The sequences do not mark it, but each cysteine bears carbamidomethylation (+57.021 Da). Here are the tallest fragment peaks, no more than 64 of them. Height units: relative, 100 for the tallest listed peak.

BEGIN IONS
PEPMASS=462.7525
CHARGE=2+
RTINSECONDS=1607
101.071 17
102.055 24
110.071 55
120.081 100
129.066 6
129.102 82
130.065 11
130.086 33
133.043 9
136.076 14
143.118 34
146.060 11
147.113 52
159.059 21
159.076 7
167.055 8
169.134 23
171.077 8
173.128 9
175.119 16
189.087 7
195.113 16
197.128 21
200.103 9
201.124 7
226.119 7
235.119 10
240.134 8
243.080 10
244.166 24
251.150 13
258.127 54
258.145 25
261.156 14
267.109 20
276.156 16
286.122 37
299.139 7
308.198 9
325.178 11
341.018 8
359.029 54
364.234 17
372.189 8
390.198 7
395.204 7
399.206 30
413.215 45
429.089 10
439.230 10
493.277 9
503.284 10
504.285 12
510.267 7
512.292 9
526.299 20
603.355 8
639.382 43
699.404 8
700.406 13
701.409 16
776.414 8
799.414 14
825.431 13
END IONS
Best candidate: (+26)-VCLLHEK (0.90)
Mass error: +0.6 ppm
Taxon: Mus musculus
Order not shown by the fragments: none
Fragment ions: 129.10 [y1-H2O] | 110.07 [Imm-H] | 258.13 [a2] | 147.11 [y1] | 413.22 [y3] | 639.38 [y5] | 286.12 [b2] | 130.09 [y1-NH3] | 399.21 [b3] | 258.15 [y2-H2O] | 102.06 [Imm-E] | 526.30 [y4] | 364.23 [internal LLH] | 276.16 [y2] | 799.41 [y6] | 325.18 [b5++] | 133.04 [Imm-C(cam)] | 512.29 [b4] | 493.28 [internal LLHE] | 395.20 [y3-H2O]

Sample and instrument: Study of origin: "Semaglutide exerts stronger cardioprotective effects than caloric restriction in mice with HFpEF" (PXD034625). This sample is of Mus musculus origin. Recorded for this sample: material: blood plasma. The protease here was trypsin. Note that fragmentation was by HCD.